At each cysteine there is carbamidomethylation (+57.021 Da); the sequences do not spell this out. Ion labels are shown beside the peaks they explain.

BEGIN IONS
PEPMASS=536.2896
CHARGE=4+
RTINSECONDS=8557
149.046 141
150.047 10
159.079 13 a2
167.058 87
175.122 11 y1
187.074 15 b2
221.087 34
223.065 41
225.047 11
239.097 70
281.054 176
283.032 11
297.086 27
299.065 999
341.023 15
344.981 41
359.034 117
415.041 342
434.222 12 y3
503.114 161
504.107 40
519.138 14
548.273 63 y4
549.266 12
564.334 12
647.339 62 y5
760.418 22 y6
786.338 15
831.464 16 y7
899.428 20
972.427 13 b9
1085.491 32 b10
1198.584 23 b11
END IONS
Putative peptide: GELSGHFEDLLLAIVNCVR (90%)
Explained intensity: 10%
Cleavages seen: 10 of 18
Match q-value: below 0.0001
Source protein: Annexin A3 (ANXA3, P12429)
Protein positions: 230-248
Protein's organism: Homo sapiens
Neutral mass: 2141.129 Da
Residues whose order the peaks leave open: G1-E2, L3-D9, C17-V18

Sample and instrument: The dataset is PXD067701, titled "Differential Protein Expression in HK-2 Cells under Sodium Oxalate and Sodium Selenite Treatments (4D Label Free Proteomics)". The origin of the sample is Homo sapiens. Recorded for this sample: strain: HK-2; material: cells. The protease used was trypsin. Data were collected with HCD fragmentation on Q Exactive.